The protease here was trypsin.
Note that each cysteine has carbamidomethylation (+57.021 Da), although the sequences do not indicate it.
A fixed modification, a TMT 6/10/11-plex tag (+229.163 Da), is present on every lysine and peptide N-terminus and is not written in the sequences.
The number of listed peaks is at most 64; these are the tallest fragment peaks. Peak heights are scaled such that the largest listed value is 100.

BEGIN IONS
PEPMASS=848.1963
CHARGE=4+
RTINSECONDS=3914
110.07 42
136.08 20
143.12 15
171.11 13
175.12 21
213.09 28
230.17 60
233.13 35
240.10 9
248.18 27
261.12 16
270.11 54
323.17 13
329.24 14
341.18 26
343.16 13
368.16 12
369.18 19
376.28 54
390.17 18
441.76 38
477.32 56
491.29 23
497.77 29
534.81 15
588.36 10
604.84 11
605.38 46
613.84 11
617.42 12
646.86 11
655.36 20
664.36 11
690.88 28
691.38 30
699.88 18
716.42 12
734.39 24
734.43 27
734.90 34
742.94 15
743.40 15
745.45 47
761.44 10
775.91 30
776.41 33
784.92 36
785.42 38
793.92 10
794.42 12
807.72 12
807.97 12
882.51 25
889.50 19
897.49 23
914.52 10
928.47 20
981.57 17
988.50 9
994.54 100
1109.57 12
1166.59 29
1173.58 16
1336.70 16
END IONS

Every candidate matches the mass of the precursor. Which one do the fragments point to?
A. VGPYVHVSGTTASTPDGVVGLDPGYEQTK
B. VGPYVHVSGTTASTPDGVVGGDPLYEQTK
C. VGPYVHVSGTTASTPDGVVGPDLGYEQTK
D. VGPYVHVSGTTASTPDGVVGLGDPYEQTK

D, that is, VGPYVHVSGTTASTPDGVVGLGDPYEQTK. Count of matched b and y ions: 20 for A, 19 for B, 19 for C and 23 for D.

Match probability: 99%
Interpreted peaks:
mz,ion
110.07,imm. H
136.08,imm. Y
143.12,internal-GL-28
171.11,internal-GL
213.09,internal-PD
230.17,whole tag
233.13,internal-PY-28
261.12,internal-PY
270.11,internal-PDG
329.24,b1
343.16,internal-GLGD
369.18,internal-PDGV
376.28,y1
390.17,internal-PYE
441.76,b6^2+
477.32,y2
491.29,b7^2+
497.77,y6^2+
534.81,b8^2+
588.36,y3-17
604.84,b10-18^2+
605.38,y3
613.84,b10^2+
655.36,b11-18^2+
664.36,b11^2+
690.88,b12-18^2+
691.38,b12-18^2+ iso1
699.88,b12^2+
716.42,y4-18
734.39,b13-18^2+
734.43,y4
734.90,b13-18^2+ iso1
743.40,b13^2+
745.45,b5
784.92,b14-18^2+
785.42,b14-18^2+ iso1
793.92,b14^2+
794.42,b14^2+ iso1
882.51,b6
897.49,y5
928.47,b17^2+
981.57,b7
994.54,y6
1109.57,y7
1166.59,y8
1336.70,y10